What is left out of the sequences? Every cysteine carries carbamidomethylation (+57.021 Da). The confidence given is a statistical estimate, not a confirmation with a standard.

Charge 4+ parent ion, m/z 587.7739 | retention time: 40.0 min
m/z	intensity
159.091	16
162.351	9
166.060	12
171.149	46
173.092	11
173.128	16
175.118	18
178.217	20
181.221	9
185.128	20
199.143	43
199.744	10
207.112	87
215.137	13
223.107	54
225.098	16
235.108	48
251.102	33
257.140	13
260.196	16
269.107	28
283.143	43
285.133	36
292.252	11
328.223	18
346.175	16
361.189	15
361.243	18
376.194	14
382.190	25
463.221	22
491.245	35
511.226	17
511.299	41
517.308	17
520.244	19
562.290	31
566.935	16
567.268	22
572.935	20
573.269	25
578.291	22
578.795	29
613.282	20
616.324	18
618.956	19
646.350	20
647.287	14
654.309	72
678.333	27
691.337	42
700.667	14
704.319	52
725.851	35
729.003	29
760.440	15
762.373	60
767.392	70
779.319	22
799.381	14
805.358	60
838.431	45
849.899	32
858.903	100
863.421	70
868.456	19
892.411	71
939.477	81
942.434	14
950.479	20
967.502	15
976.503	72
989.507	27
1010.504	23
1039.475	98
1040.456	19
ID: YSIMHPGTHVWPHTGPTNCR (confident, 99%)
Error: -3.1 ppm; Share of listed intensity explained: 33%; Cleavages seen: 11 of 19; Protein match: Aspartyl/asparaginyl beta-hydroxylase (ASPH, Q12797); Taxon: Homo sapiens
Fragment matches: 175.118: y1, 225.098: y3++, 647.287: y5, 704.319: y6, 805.358: y7, 942.434: y8, 1039.475: y9, 520.244: y9++, 613.282: y10++, 858.903: y15++, 572.935: y15+++, 729.003: y19+++, 251.102: b2, 511.226: y9-H2O++, 654.309: y11-NH3++, 849.899: y15-H2O++, 346.175: b3-H2O, 223.107: a2, 382.190: internal IMH, 678.333: internal PGTHVW, 159.091: immonium W, 573.269: y15+++ 13C

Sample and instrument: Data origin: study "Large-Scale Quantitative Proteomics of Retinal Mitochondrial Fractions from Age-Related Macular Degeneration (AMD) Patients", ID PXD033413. This sample is of Homo sapiens origin. Sample details: material: retinal pigment epithelium, organelle-enriched fraction; clinical group: early AMD (Minnesota Grading System stage 2). Digestion protease: trypsin. Acquired on Orbitrap Fusion Lumos.